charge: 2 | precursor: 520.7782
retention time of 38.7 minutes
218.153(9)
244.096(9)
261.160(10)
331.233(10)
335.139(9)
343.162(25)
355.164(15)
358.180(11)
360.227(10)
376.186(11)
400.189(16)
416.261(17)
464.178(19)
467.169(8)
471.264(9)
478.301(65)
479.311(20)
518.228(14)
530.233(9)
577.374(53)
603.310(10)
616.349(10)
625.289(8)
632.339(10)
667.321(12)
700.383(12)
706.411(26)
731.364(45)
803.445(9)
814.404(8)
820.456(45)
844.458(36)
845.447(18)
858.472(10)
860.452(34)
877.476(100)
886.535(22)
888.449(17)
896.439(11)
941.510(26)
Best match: YGNEVFLAK [99%]
Modified residues: none
Error: +7.7 ppm
Explained intensity: 52%
Bonds covered: 7 of 8
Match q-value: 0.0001
Protein's organism: Homo sapiens
Precursor neutral mass: 1039.542 Da
Cleavage: one end was not made by the enzyme
Order taken from the database: A8-K9
Ion assignments:
218.153(9) "y2"
244.096(9) "?"
261.160(10) "int(FL)"
331.233(10) "y3"
335.139(9) "b3"
343.162(25) "int(NEV)"
355.164(15) "?"
358.180(11) "?"
360.227(10) "int(VFL)"
376.186(11) "int(EVF)"
400.189(16) "?"
416.261(17) "?"
464.178(19) "b4"
467.169(8) "?"
471.264(9) "?"
478.301(65) "y4"
479.311(20) "?"
518.228(14) "?"
530.233(9) "?"
577.374(53) "y5"
603.310(10) "?"
616.349(10) "?"
625.289(8) "?"
632.339(10) "?"
667.321(12) "?"
700.383(12) "?"
706.411(26) "y6"
731.364(45) "?"
803.445(9) "?"
814.404(8) "?"
820.456(45) "y7"
844.458(36) "?"
845.447(18) "?"
858.472(10) "?"
860.452(34) "y8-17"
877.476(100) "y8"
886.535(22) "?"
888.449(17) "?"
896.439(11) "?"
941.510(26) "?"

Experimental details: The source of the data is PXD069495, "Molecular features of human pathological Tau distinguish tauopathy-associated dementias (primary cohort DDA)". The sample material stems from Homo sapiens. Sample details: material: cerebral cortex; clinical group: Alzheimer disease; extract: sarkosyl-insoluble fraction. Enzymatic digestion was performed using trypsin. MS instrument: timsTOF Pro.